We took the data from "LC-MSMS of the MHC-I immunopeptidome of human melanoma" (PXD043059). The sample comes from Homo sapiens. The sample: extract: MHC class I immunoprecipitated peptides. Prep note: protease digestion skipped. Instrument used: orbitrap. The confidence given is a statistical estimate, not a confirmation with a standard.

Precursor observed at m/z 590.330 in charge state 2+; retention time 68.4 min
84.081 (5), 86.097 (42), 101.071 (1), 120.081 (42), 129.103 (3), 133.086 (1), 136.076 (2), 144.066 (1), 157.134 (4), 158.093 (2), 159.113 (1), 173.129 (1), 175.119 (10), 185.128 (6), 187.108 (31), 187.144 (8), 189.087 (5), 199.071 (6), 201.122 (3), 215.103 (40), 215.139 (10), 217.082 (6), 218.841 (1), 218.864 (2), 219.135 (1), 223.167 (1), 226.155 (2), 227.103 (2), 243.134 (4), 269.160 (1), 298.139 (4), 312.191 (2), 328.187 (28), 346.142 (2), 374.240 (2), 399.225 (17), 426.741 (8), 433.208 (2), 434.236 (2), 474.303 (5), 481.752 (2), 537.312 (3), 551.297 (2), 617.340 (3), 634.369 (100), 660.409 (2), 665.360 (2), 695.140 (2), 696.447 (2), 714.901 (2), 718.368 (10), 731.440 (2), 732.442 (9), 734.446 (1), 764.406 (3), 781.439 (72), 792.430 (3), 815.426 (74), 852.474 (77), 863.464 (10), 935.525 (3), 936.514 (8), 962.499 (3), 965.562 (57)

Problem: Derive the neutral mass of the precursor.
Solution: Mass (neutral) 1178.645 Da, computed as (m/z − 1.00728) × 2.

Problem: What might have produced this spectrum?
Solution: DVIAFPKSFR (99%)

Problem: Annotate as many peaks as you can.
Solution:
mz,ion
84.081,Imm-K-17
86.097,Imm-L/I
120.081,Imm-F
157.134,IA-28 internal
158.093,y1-17
175.119,y1
185.128,IA internal
187.108,a2
215.103,b2
226.155,PK internal
328.187,b3
399.225,b4
426.741,y7(2+)
537.312,y4
617.340,y5-17
634.369,y5
764.406,y6-17
781.439,y6
852.474,y7
965.562,y8

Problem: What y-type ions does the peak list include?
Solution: y1, y4, y5, y6, y7 and y8.

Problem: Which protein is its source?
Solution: Aspartate--tRNA ligase, mitochondrial (DARS2, Q6PI48), residues 600 to 609.

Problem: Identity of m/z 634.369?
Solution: The peak at m/z 634.369 is assigned to y5, which represents the last 5 residues (PKSFR), charge 1+.